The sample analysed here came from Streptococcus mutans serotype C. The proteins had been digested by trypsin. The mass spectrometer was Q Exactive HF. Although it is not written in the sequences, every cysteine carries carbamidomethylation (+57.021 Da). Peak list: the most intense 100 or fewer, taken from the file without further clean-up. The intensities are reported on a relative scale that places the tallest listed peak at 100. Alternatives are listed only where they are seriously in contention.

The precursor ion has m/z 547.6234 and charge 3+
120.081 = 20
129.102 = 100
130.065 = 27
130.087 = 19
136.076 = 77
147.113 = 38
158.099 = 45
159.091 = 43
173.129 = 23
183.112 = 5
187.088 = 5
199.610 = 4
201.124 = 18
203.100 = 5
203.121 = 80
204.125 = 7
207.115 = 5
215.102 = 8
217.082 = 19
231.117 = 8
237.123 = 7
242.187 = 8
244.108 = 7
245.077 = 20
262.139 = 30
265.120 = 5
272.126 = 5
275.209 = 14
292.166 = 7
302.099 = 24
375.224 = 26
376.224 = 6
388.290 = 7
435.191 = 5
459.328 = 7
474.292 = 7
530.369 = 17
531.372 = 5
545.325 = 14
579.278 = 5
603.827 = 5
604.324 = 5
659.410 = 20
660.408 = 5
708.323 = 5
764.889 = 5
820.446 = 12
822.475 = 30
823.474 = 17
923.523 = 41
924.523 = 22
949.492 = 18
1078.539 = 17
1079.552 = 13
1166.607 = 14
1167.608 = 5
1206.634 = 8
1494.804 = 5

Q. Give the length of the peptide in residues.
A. Residues: 14.

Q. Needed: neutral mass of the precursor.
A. The calculation (m/z − 1.00728) × 3 returns 1639.848 Da.

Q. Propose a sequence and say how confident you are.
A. ISAYKEEFQAVIDK
Probability: 0.99
Other candidates: -

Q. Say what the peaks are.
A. y1-H2O 129.102; imm. Y 136.076; y1 147.113; y2 262.139; y3 375.224; a2 173.129; imm. F 120.081; y1-NH3 130.087; b2 201.124; y8 949.492; y9 1078.539; y5 545.325; y7 820.446; y10 1206.634; y4 474.292; b2-H2O 183.112; y10^2+ M+1 604.324; y10^2+ 603.827
Probably co-isolated: MVDEGWTYEAALKK (3+), giving b2 231.117; y2 275.209; y3 388.290; y4 459.328; y5 530.369; y6 659.410; y7 822.475; y8 923.523